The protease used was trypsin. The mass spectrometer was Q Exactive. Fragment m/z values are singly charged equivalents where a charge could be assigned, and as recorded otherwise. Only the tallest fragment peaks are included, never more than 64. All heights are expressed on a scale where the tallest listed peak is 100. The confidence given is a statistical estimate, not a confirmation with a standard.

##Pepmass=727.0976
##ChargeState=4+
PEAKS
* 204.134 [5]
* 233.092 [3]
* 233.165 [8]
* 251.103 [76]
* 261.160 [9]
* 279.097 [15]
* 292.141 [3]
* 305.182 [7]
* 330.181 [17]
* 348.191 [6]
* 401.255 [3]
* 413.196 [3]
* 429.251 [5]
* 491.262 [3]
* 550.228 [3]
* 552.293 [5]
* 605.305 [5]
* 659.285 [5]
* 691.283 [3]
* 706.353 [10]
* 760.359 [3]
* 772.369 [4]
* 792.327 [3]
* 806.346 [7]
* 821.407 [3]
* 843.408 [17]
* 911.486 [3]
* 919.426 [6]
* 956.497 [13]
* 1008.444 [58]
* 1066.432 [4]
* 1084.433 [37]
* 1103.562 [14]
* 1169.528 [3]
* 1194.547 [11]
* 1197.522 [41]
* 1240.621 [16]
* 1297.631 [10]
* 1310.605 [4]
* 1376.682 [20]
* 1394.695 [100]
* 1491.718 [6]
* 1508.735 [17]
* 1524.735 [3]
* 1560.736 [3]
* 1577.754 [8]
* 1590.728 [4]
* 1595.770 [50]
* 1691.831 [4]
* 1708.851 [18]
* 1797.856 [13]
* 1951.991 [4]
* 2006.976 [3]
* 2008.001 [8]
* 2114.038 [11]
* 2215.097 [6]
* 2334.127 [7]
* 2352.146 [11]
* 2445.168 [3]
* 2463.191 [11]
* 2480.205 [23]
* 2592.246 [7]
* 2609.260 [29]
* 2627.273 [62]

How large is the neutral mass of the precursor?
The calculation (m/z − 1.00728) × 4 returns 2904.361 Da.

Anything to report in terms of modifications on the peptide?
No, none to report.

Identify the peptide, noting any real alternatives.
DYFGAHTYELLSNPGHFIHTNWTGK (99%)

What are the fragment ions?
y2 at 204.134, int FI-CO at 233.165, a2 at 251.103, int FI at 261.160, b2 at 279.097, int PGH at 292.141, y3 at 305.182, int FGAH at 413.196, y4 at 491.262, int PGHFI at 552.293, y5 at 605.305, b6 at 691.283, y6 at 706.353, b7 at 792.327, y7 at 843.408, y8 at 956.497, b9-H2O at 1066.432, b9 at 1084.433, y9 at 1103.562, a10 at 1169.528, b10 at 1197.522, y10 at 1240.621, y11 at 1297.631, b11 at 1310.605, y12-H2O at 1376.682, y12 at 1394.695, y13-NH3 at 1491.718, y13 at 1508.735, y14-H2O at 1577.754, b14-H2O at 1590.728, y14 at 1595.770, y15-NH3 at 1691.831, y15 at 1708.851, y18 at 2114.038, y19 at 2215.097, y20-H2O at 2334.127, y20 at 2352.146, y22-NH3 at 2463.191, y22 at 2480.205, y23-H2O at 2609.260, y23 at 2627.273